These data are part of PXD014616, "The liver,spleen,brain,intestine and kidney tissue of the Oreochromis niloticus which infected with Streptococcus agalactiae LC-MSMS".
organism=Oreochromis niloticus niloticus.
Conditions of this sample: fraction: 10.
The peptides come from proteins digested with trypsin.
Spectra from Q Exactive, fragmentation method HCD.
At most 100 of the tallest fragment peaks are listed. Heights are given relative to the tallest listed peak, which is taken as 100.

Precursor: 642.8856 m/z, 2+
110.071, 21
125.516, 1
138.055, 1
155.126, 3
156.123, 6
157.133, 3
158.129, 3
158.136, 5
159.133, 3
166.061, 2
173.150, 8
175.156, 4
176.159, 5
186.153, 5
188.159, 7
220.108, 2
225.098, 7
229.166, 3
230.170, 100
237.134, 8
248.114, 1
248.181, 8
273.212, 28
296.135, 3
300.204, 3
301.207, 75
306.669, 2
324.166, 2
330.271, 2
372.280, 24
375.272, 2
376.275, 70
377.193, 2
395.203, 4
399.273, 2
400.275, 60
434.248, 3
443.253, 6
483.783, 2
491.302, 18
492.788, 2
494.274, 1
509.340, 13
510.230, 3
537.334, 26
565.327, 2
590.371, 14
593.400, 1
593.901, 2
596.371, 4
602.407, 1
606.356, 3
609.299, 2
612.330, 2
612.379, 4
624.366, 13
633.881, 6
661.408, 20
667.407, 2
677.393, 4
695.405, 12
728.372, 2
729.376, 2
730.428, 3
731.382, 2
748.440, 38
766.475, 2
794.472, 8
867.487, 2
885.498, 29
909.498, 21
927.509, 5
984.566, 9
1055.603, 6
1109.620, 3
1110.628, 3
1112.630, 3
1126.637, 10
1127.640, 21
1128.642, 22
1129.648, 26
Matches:
1) [TMT6plex]-AVHSAVDK[TMT6plex], probability 99%
Chemical formula: C51[13C]8H99N13[15N]2O16 | Theoretical neutral mass: 1283.7603 Da | Intensity explained: 76% | Bonds covered: 7 of 7 | Protein match: Kininogen-1 (kng1, I3JNT9) | Residues: 45-52 | Neutral mass: 1283.757 Da | Residues whose order the peaks leave open: none
Fragment matches:
* 110.07 = immonium H
* 225.10 = internal-HS
* 230.17 = cleaved tag
* 237.13 = internal-VH
* 273.21 = a1
* 296.14 = internal-HSA
* 301.21 = b1
* 324.17 = internal-VHS
* 372.28 = a2
* 376.28 = y1
* 395.20 = internal-VHSA
* 400.28 = b2
* 434.25 = y6-H2O++
* 443.25 = y6++
* 483.78 = y7-H2O++
* 491.30 = y2
* 492.79 = y7++
* 509.34 = a3
* 537.33 = b3
* 590.37 = y3
* 596.37 = a4
* 606.36 = b4-H2O
* 624.37 = b4
* 633.88 = precursor-H2O++
* 661.41 = y4
* 667.41 = a5
* 677.39 = b5-H2O
* 695.41 = b5
* 730.43 = y5-H2O
* 748.44 = y5
* 766.48 = a6
* 794.47 = b6
* 867.49 = y6-H2O
* 885.50 = y6
* 909.50 = b7
* 984.57 = y7